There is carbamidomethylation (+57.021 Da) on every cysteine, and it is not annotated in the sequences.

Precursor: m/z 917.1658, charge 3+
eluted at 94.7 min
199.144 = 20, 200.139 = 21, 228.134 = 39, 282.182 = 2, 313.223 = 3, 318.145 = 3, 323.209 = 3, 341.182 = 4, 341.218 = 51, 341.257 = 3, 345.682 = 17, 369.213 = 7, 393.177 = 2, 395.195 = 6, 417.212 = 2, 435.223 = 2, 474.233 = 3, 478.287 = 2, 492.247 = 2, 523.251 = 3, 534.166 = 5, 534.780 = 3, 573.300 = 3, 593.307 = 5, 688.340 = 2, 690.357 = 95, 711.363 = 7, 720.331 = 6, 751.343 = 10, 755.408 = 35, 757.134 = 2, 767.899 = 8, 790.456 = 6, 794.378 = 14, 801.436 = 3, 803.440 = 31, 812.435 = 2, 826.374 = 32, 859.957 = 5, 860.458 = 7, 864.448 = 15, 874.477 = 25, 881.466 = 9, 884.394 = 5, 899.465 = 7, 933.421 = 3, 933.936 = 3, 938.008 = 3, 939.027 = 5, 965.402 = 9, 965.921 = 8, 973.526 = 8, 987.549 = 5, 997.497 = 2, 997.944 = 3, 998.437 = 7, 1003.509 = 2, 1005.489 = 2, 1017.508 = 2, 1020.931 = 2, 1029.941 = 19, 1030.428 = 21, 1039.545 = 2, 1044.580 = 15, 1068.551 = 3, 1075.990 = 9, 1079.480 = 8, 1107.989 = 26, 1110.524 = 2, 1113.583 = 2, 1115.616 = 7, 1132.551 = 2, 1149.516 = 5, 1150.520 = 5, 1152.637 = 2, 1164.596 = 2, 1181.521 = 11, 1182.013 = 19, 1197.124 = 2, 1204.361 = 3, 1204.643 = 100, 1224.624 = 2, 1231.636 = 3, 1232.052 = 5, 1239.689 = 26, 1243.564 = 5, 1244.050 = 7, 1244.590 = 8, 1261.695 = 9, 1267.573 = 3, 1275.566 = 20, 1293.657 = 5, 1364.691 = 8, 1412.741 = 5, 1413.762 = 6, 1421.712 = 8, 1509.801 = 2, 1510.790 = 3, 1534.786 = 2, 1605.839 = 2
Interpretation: NLLPAYRPNLSPPAEAGLALPPTGYR via the M+1 peak
Match probability: 90%
Molecular formula: C126H198N34O35 | Cleavages seen: 12 of 25 | Precursor neutral mass: 2748.476 Da (M+1 peak)
Fragment annotation:
m/z 593.307: y5
m/z 690.357: y6
m/z 345.682: y6^2
m/z 803.440: y7
m/z 874.477: y8
m/z 987.549: y9
m/z 1044.580: y10
m/z 1115.616: y11
m/z 1412.741: y14
m/z 1509.801: y15
m/z 755.408: y15^2
m/z 1204.643: y23^2
m/z 228.134: b2
m/z 341.218: b3
m/z 1152.637: b10
m/z 1239.689: b11
m/z 881.466: b17^2
m/z 938.008: b18^2
m/z 973.526: b19^2
m/z 323.209: b3-H2O
m/z 200.139: a2
m/z 313.223: a3
m/z 282.182: internal LPA
m/z 395.195: internal PPAE
m/z 523.251: internal PPAEAG

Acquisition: Material from Homo sapiens was analysed. The sample: strain: U2OS; treatment: hydroxyurea; time: 2 h; extract: His10-SUMO-2 conjugate purification (denaturing). Digested with trypsin. The fragmentation method was HCD.